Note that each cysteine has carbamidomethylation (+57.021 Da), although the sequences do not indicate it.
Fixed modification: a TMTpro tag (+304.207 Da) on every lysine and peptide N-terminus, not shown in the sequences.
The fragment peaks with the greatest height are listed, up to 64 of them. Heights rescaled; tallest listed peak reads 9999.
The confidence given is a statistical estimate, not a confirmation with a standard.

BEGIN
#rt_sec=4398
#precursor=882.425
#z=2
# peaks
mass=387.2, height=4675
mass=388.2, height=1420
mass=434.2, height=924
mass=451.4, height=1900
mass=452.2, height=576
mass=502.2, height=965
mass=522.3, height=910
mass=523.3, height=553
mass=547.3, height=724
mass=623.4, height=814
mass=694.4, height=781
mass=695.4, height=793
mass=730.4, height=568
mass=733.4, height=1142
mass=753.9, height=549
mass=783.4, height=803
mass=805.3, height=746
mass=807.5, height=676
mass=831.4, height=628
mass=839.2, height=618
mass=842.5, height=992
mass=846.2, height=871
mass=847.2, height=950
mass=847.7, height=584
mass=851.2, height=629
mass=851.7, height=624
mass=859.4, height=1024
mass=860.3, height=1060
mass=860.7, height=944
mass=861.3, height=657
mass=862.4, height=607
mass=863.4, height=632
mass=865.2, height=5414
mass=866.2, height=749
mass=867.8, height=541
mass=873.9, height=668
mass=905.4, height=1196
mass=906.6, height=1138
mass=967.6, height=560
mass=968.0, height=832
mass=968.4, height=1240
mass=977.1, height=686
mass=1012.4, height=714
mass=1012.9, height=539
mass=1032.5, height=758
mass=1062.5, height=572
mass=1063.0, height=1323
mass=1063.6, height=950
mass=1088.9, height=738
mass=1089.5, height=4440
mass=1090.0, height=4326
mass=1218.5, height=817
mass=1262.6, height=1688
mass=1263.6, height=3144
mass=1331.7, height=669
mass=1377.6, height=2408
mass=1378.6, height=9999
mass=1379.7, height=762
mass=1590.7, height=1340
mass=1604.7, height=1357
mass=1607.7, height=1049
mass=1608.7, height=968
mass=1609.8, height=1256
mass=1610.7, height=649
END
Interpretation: ELWGDEIDDPDR
Assignment confidence: confident, 99%
Formula: C70[13C]7H115N17[15N]2O28; Calculated monoisotopic mass: 1762.8334 Da; Share of listed intensity explained: 20%; Backbone bonds with an ion: 7 of 11; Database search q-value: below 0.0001
Annotated peaks: y3 = 387.2, y3 M+1 = 388.2, b1 = 434.2, y4 = 502.2, b2 = 547.3, y6 = 730.4, b3 = 733.4, y7 = 859.4, b5 = 905.4, b8 = 1262.6, b9 = 1377.6

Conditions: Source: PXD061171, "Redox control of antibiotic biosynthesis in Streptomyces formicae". Biological source: Streptomyces formicae. Recorded for this sample: material: whole-cell biomass; medium: SFM agar; time: 5 days growth. The digestion used trypsin. MS2 spectra: CID, acquired on Orbitrap Eclipse. Fragment m/z values are accurate only to about 0.5.